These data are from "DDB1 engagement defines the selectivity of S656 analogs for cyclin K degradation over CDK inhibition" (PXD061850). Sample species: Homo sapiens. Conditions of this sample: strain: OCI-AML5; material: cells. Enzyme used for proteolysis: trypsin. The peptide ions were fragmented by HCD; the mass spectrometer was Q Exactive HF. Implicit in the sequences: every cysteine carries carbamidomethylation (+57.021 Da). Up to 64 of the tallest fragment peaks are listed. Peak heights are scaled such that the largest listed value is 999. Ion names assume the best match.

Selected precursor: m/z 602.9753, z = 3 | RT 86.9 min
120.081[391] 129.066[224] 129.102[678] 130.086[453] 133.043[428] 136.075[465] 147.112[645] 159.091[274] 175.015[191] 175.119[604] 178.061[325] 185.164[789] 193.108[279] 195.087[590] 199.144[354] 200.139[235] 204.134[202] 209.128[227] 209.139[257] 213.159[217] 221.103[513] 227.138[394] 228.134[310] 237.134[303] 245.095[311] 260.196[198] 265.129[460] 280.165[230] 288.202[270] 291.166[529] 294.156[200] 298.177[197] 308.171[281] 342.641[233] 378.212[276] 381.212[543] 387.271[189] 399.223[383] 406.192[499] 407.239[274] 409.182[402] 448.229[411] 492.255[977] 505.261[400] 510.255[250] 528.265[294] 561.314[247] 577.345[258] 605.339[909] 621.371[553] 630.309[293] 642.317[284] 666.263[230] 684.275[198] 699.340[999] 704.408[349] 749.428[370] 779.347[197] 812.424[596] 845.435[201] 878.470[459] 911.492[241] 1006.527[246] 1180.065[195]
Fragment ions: Imm-F at 120.081 | Imm-C(cam) at 133.043 | y1 at 175.119 | a2 at 199.144 | b2-H2O at 209.128 | b2 at 227.138 | b3-H2O at 280.165 | y2 at 288.202 | b3 at 298.177 | b4-H2O at 381.212 | y3 at 387.271 | b4 at 399.223 | b5-H2O at 510.255 | b5 at 528.265 | y5 at 621.371 | y6 at 749.428 | y7 at 878.470 | y8 at 1006.527
Best hit: [+26.0157]-VTATECIQEQSFVIR
Confidence in the match: very likely
Modified residues: an acetaldehyde adduct on the N-terminus
Calculated mass: 1805.8982 Da
Precursor error: +3.3 ppm
Explained intensity: 27%
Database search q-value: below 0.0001
Order not shown by the fragments: V1-T2, C6-I7, S11-F12